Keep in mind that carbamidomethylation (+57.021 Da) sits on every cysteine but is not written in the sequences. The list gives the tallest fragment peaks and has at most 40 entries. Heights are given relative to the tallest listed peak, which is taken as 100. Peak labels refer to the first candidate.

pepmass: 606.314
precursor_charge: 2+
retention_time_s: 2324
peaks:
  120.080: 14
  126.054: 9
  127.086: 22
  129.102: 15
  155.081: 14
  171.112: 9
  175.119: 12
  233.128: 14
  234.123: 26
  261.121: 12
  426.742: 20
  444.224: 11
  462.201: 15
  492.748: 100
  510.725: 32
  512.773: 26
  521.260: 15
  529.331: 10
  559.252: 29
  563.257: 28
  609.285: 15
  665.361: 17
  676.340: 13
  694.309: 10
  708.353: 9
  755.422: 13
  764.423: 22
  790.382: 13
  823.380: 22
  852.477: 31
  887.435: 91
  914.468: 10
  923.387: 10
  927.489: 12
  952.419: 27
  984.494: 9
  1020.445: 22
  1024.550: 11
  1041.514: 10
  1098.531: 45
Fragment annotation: {"y1": 175.119, "y4": 563.257, "y5": 676.340, "y6": 790.382, "y7": 887.435, "y7++": 444.224, "y8": 984.494, "y8++": 492.748, "y9": 1041.514, "y9++": 521.260, "y10": 1098.531, "b2": 171.112, "int(GP-CO)": 127.086, "int(GP)": 155.081}
Leading candidate: IGGPPNICLDR (0.99)
Protein: Signal transducer and activator of transcription 3 (STAT3, P40763); Measured neutral mass: 1210.613 Da

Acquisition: Sample: Homo sapiens. Sample details: material: colon biopsy tissue; clinical group: severe ulcerative colitis; treatment: none (no infliximab history). Digestion of the proteins employed trypsin. The measurements used Orbitrap Exploris 480 as the mass spectrometer and HCD for fragmentation.